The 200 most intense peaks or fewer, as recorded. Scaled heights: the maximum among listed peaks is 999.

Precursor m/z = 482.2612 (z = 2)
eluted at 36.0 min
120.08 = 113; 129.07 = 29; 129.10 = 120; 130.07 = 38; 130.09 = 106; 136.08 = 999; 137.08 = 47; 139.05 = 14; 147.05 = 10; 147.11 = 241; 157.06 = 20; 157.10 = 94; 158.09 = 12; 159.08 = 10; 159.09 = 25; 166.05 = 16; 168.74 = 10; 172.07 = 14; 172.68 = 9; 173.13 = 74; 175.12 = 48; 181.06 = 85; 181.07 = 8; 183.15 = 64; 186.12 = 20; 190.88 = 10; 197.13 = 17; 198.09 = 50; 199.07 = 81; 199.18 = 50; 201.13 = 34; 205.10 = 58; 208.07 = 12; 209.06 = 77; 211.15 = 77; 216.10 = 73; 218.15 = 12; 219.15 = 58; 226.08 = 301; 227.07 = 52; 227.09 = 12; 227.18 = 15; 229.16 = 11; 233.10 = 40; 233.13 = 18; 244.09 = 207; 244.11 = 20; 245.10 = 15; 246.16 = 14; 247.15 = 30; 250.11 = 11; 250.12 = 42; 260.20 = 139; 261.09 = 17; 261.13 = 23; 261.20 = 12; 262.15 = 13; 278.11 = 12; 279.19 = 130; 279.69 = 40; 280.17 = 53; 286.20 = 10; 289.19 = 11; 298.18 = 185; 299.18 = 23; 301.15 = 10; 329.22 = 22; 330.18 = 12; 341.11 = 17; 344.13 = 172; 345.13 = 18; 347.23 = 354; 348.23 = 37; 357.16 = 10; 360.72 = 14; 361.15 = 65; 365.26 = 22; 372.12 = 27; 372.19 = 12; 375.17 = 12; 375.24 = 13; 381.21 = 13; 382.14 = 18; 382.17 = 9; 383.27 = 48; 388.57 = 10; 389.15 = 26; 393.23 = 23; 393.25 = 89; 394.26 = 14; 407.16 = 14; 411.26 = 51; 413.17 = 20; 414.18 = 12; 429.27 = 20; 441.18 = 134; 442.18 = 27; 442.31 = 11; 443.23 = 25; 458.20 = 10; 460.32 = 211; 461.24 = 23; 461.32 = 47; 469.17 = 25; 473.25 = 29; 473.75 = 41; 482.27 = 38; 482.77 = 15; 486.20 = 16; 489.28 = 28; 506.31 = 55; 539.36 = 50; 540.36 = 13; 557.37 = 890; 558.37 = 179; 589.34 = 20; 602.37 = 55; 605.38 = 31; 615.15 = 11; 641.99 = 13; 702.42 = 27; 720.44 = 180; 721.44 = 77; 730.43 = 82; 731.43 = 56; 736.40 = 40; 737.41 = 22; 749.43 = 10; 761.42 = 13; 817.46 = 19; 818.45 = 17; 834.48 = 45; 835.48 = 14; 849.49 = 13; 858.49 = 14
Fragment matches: y1+ (147.11) | y2+ (260.20) | y3+ (347.23) | y4+ (460.32) | y5+ (557.37) | y5++ (279.19) | y6+ (720.44) | y6++ (360.72) | y7+ (834.48) | b2+ (244.09) | b3+ (407.16) | y1-H2O+ (129.10) | y1-NH3+ (130.09) | y3-H2O+ (329.22) | y4-H2O+ (442.31) | y5-H2O+ (539.36) | y6-H2O+ (702.42) | y7-NH3+ (817.46) | b2-H2O+ (226.08) | b2-NH3+ (227.07) | b3-H2O+ (389.15) | b4-H2O+ (486.20) | a2+ (216.10) | prec-NH3++ (473.75) | prec++ (482.27) | int(LS-CO) (173.13) | int(PL-CO) (183.15) | int(LS) (201.13) | int(PL) (211.15) | int(YP-CO) (233.13) | int(NY-CO) (250.12) | int(YP) (261.13) | int(NY) (278.11) | int(PLS-H2O) (280.17) | int(PLS) (298.18) | int(NYP) (375.17) | int(PLSL) (411.26) | int(YPLS) (461.24) | imm(Y) (136.08) | imm(Y) iso1 (137.08) | b2-H2O+ iso1 (227.09) | b2+ iso1 (245.10) | y2+ iso1 (261.20) | y5++ iso1 (279.69) | int(PLS) iso1 (299.18) | y3+ iso1 (348.23) | y4+ iso1 (461.32) | prec++ iso1 (482.77) | y5-H2O+ iso1 (540.36) | y5+ iso1 (558.37) | y6+ iso1 (721.44) | y7-NH3+ iso1 (818.45) | y7+ iso1 (835.48)
Best hit: ENYPLSLK
ID confidence: 99%
PTMs: none
Precursor error: +0.6 ppm
Explained intensity: 68%
Bond coverage: 7 of 7
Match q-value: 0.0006
Species: Trichoplusia ni
Order not shown by the fragments: none

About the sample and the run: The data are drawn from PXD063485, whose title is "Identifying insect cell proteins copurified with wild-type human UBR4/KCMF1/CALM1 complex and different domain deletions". Sample species: Trichoplusia ni. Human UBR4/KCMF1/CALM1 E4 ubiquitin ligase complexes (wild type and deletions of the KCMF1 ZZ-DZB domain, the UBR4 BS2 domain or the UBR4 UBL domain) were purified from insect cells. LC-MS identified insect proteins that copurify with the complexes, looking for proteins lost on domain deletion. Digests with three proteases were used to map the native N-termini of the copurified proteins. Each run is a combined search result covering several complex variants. Experimental condition: strain: High Five cells; material: purified recombinant human UBR4/KCMF1/CALM1 complex with copurified insect proteins; extract: HisTrap affinity and size-exclusion purification. Protease: trypsin. Data were collected with HCD fragmentation on Orbitrap Exploris 480.